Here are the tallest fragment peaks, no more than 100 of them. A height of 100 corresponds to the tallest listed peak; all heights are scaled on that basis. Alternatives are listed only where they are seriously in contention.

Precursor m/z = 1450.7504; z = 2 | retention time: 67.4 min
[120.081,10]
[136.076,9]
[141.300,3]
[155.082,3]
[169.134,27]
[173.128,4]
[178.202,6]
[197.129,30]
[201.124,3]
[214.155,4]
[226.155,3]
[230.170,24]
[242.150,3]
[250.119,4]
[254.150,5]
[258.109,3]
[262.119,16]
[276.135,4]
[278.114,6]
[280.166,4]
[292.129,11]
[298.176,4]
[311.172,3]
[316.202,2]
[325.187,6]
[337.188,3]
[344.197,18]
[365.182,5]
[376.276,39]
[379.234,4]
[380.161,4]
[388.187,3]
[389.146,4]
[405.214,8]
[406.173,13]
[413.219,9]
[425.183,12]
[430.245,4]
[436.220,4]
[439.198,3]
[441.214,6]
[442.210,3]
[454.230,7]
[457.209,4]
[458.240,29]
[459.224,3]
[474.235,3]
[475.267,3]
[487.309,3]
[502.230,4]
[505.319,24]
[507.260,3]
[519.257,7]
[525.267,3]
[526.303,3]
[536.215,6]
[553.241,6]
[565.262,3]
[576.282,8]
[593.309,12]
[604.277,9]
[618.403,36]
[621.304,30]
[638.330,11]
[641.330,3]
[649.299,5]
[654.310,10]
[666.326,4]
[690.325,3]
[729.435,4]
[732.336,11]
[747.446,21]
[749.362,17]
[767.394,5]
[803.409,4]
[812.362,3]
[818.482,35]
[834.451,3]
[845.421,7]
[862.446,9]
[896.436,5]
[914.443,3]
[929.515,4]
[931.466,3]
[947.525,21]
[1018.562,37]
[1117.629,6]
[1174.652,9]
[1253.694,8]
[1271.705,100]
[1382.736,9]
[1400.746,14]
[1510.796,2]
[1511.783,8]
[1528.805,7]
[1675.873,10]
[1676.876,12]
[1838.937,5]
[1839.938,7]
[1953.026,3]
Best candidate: SIPVFNYQLYFQEPGVAEAELEK[+229.1629]
Confidence: 99%
Close rivals: none close
Modified residues: a TMT 6/10/11-plex tag on K23 | Molecular formula: C133[13C]4H203N28[15N]O40 | Calculated monoisotopic mass: 2899.4847 Da | Explained intensity: 79% | Protein match: Bifunctional epoxide hydrolase 2 (Ephx2, P34914) | Precursor neutral mass: 2899.486 Da | Residues whose order the peaks leave open: S1-I2, V4-L9
Fragment matches: 120.081 [immonium F] | 136.076 [immonium Y] | 155.082 [int. PG] | 169.134 [int. PV-CO] | 173.128 [a2] | 197.129 [int. PV] | 201.124 [b2] | 214.155 [int. QL-CO] | 230.170 [whole tag] | 242.150 [int. QL] | 250.119 [int. NY-CO] | 254.150 [int. PGV] | 258.109 [int. QE] | 262.119 [int. FN] | 276.135 [int. FQ] | 278.114 [int. NY] | 280.166 [b3-H2O] | 292.129 [int. YQ] | 298.176 [b3] | 325.187 [int. PGVA] | 344.197 [int. PVF] | 376.276 [y1] | 379.234 [b4-H2O] | 405.214 [int. YQL] | 406.173 [int. NYQ] | 425.183 [int. FNY] | 439.198 [int. YFQ] | 454.230 [int. PGVAE] | 458.240 [int. PVFN] | 487.309 [y2-H2O] | 502.230 [int. FQEP] | 505.319 [y2] | 519.257 [int. NYQL] | 525.267 [int. PGVAEA] | 526.303 [b5-H2O] | 553.241 [int. FNYQ] | 618.403 [y3] | 621.304 [int. PVFNY] | 641.330 [b6-NH3] | 729.435 [y4-H2O] | 747.446 [y4] | 749.362 [int. PVFNYQ] | 803.409 [b7-H2O] | 818.482 [y5] | 929.515 [y6-H2O] | 931.466 [b8-H2O] | 947.525 [y6] | 1018.562 [y7] | 1117.629 [y8] | 1174.652 [y9] | 1253.694 [y10-H2O] | 1271.705 [y10] | 1382.736 [y11-H2O] | 1400.746 [y11] | 1510.796 [y12-H2O] | 1511.783 [y12-NH3] | 1528.805 [y12] | 1675.873 [y13] | 1676.876 [y13 isotope] | 1838.937 [y14] | 1839.938 [y14 isotope]

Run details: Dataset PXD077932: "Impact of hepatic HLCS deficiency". The biological material was derived from Mus musculus. Recorded for this sample: run type: fraction series; material: liver; genotype: Hlcs floxed; time: 24 h fasted; tmt mix: eGFP-injected control and iCre-injected Hlcs liver knockout; fraction: 2. The peptides result from digestion with trypsin. Spectra from Orbitrap Fusion Lumos, fragmentation method HCD.